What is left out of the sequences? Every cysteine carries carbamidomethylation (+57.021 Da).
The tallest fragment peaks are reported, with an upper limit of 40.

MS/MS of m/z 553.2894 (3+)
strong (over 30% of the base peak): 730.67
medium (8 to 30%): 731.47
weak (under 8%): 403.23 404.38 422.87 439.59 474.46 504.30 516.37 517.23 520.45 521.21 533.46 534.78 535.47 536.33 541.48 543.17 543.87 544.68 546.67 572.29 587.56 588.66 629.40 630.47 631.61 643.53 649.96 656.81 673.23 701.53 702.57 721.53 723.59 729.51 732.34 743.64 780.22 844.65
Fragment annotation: {"516.37": "b5", "629.40": "y11 2+", "630.47": "y6", "631.61": "y6 isotope", "730.67": "y13 2+", "743.64": "y7", "780.22": "y14 2+"}
Sequence: VVDSDYHVLGVDALR [99%]
Elemental formula: C73H116N20O24; Monoisotopic mass: 1656.8471 Da; Share of listed intensity explained: 54%; Measured neutral mass: 1656.846 Da

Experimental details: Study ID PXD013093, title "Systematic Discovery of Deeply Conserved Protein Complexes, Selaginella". The sample was obtained from Selaginella moellendorffii. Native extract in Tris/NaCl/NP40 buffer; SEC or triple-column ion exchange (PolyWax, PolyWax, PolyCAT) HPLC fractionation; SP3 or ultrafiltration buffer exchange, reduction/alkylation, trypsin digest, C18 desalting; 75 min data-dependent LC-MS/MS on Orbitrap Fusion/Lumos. Conditions of this sample: run type: fraction series; material: green tissue; extract: native protein extract, size exclusion chromatography; fraction: SEC fraction 33. The digest was prepared with trypsin. Run on Orbitrap Fusion Lumos. Low-resolution MS/MS; allow 0.5 m/z on fragment masses.